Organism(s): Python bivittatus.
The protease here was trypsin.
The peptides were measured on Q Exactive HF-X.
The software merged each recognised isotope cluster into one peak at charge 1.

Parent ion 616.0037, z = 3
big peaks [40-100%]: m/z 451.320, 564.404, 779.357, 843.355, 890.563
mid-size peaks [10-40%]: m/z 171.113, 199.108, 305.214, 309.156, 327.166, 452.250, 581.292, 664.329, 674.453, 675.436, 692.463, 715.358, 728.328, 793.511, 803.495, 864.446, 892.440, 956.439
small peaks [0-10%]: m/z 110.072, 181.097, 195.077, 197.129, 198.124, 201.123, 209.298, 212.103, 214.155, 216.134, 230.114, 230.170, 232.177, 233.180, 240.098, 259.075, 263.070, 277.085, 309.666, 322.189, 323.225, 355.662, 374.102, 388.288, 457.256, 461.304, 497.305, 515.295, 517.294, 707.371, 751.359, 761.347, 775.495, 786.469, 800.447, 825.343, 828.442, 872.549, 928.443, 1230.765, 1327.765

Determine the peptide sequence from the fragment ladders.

The neutral mass is 1844.989 Da for the 3+ precursor at m/z 616.0037.

y series, reading in from the C-terminus, initial value water plus a proton (19.018):
y1 451.320: +432.302 = K(+304.21)
y2 564.404: +113.084 = L/I
y3 692.463: +128.059 = Q
y4 793.511: +101.048 = T
y5 890.563: +97.052 = P
MH+ - last y ion: 955.43 = residues left unassigned

b series (read from the N-terminus; start 1.007, a proton):
b1 452.250: +451.243 = M(+15.99) with the terminal +304.21
b2 581.292: +129.042 = E
b3 728.328: +147.036 = M(+15.99)
b4 843.355: +115.027 = D
b5 956.439: +113.084 = L/I

Assigned peptide (+304.21)-M(+15.99)EM(+15.99)DIPTQIK(+304.21), theoretical mass 1844.987 Da. The steps do not tell L from I, so the letters chosen there are not shown by the ladders.

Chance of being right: 0.99
Ion assignments: y1 at 451.320 | y2 at 564.404 | y3 at 692.463 | y4 at 793.511 | y5 at 890.563 | b1 at 452.250 | b2 at 581.292 | b3 at 728.328 | b4 at 843.355 | b5 at 956.439 | y3-H2O at 674.453 | y3-NH3 at 675.436 | y4-H2O at 775.495 | y5-H2O at 872.549 | b2-CH4SO at 517.294 | b3-CH4SO at 664.329 | b4-CH4SO at 779.357 | b4-H2O at 825.343 | b5-CH4SO at 892.440 | a5 at 928.443 | internal PT-CO at 171.113 | internal PT-H2O at 181.097 | internal PT at 199.108 | internal TQ-H2O at 212.103 | internal TQ at 230.114 | internal EM(+15.99)-H2O at 259.075 | internal M(+15.99)D at 263.070 | internal EM(+15.99) at 277.085 | internal PTQ-H2O at 309.156 | internal PTQ at 327.166 | whole tag at 305.214